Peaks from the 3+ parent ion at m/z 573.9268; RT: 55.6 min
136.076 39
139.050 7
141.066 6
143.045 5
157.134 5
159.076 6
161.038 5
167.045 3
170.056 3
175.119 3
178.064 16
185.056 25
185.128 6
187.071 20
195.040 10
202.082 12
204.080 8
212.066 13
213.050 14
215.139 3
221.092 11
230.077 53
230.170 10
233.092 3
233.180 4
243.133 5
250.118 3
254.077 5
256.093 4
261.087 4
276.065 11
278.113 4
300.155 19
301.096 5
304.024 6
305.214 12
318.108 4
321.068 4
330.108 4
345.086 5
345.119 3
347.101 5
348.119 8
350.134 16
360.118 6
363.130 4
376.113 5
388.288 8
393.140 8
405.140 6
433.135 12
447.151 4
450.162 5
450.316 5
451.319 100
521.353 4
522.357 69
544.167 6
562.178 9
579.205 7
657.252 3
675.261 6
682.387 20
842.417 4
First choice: DNYGELADC[Carbamidomethyl]C[Carbamidomethyl]AK[TMTpro], probability 0.99
PTMs: carbamidomethylation on C9, carbamidomethylation on C10 and a TMTpro tag on K12
Chemical formula: C64[13C]7H111N17[15N]2O26S2
Monoisotopic mass: 1718.7565 Da
Error: +1.2 ppm
Bond coverage: 8 of 11
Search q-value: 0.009
Protein's organism: Rattus norvegicus
Order not fixed by the main ion series: D1-N2, L6-D8
Peak assignments:
136.076 39 Imm-Y
139.050 7 unassigned
141.066 6 unassigned
143.045 5 unassigned
157.134 5 internal-LA-CO
159.076 6 internal-GE-CO
161.038 5 unassigned
167.045 3 unassigned
170.056 3 unassigned
175.119 3 unassigned
178.064 16 unassigned
185.056 25 unassigned
185.128 6 internal-LA
187.071 20 internal-GE
195.040 10 unassigned
202.082 12 a2
204.080 8 unassigned
212.066 13 b2-H2O
213.050 14 b2-NH3
215.139 3 internal-EL-CO
221.092 11 internal-YG
230.077 53 b2
230.170 10 unassigned
233.092 3 unassigned
233.180 4 unassigned
243.133 5 internal-EL
250.118 3 internal-NY-CO
254.077 5 unassigned
256.093 4 unassigned
261.087 4 unassigned
276.065 11 internal-DC[Carbamidomethyl]
278.113 4 internal-NY
300.155 19 internal-GEL
301.096 5 unassigned
304.024 6 unassigned
305.214 12 intact tag
318.108 4 unassigned
321.068 4 internal-C[Carbamidomethyl]C[Carbamidomethyl]
330.108 4 unassigned
345.086 5 unassigned
345.119 3 unassigned
347.101 5 internal-ADC[Carbamidomethyl]
348.119 8 unassigned
350.134 16 internal-YGE
360.118 6 unassigned
363.130 4 unassigned
376.113 5 b3-NH3
388.288 8 unassigned
393.140 8 b3
405.140 6 unassigned
433.135 12 b4-NH3
447.151 4 unassigned
450.162 5 b4
450.316 5 unassigned
451.319 100 y1
521.353 4 unassigned
522.357 69 y2
544.167 6 unassigned
562.178 9 b5-NH3
579.205 7 b5
657.252 3 unassigned
675.261 6 b6-NH3
682.387 20 y3
842.417 4 y4

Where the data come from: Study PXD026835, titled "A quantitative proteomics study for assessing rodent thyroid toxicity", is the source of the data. Sampled organism(s): Rattus norvegicus. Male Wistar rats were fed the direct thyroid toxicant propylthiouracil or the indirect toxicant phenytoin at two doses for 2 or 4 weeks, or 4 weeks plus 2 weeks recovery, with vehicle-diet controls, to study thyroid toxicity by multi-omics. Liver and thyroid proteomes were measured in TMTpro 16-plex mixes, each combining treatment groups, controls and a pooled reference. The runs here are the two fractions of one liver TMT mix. Conditions of this sample: strain: Wistar (RjHan:WI), male; material: liver; fraction: 2. Protease: trypsin. For these measurements the instrument was Q Exactive HF and fragmentation was done by HCD.